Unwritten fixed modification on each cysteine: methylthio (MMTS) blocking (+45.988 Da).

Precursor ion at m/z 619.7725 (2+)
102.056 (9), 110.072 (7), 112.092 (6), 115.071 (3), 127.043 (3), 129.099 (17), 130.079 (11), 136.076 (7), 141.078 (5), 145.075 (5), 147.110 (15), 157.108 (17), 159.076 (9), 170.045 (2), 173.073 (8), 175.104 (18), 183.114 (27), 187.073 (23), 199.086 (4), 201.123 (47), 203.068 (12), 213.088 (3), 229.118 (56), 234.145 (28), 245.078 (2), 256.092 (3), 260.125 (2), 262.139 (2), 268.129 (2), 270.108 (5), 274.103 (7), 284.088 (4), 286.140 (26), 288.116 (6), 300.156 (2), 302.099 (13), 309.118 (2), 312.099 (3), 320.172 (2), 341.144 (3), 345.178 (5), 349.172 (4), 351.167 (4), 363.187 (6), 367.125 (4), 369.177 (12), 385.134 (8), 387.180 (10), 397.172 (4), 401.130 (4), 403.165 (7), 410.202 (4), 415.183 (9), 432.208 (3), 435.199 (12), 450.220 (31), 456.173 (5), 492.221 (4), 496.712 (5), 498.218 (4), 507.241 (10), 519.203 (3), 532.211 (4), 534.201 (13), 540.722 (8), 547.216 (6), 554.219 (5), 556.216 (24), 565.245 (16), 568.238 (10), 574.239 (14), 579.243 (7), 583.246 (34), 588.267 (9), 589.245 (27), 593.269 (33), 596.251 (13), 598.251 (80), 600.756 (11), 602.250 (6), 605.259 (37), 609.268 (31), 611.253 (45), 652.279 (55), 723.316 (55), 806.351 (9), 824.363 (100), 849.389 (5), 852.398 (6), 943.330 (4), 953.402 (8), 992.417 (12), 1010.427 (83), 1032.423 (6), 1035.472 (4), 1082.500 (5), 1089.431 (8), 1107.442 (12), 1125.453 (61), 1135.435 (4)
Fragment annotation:
  234.145 y2 +SK
  363.187 y3 +E
  450.220 y4 +S
  565.245 y5 +D
  652.279 y6 +S
  723.316 y7 +A
  824.363 y8 +T
  953.402 y9 +E
  1010.427 y10 +G
  1125.453 y11 +D
  229.118 b2 +LD
  286.140 b3 +G
  415.183 b4 +E
  345.178 y3-H2O
  432.208 y4-H2O
  806.351 y8-H2O
  992.417 y10-H2O
  496.712 y10-H2O²⁺
  1107.442 y11-H2O
  268.129 b3-H2O
  397.172 b4-H2O
  498.218 b5-H2O
  201.123 a2
  159.076 int. AS
  187.073 int. GE
  203.068 int. SD
  256.092 int. ASD-H2O
  260.125 int. TAS
  274.103 int. ASD
  284.088 int. DGE-H2O
  302.099 int. DGE
  102.056 Imm-E
Top candidate: LDGETASDSESK
Assignment confidence: 0.99
Monoisotopic mass: 1237.5310 Da | Error: -0.5 ppm | Share of listed intensity explained: 50% | Bonds covered: 10 of 11 | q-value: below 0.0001 | Source protein: Phosphatidate cytidylyltransferase (CDS2, A0A8V0Z763)

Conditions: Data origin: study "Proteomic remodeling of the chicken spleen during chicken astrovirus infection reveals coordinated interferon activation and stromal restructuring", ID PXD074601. Origin (species): Gallus gallus. The sample: strain: specific-pathogen-free White Leghorn; material: spleen; time: 4 days post-infection. Proteins were digested with trypsin. The instrument used was Q Exactive.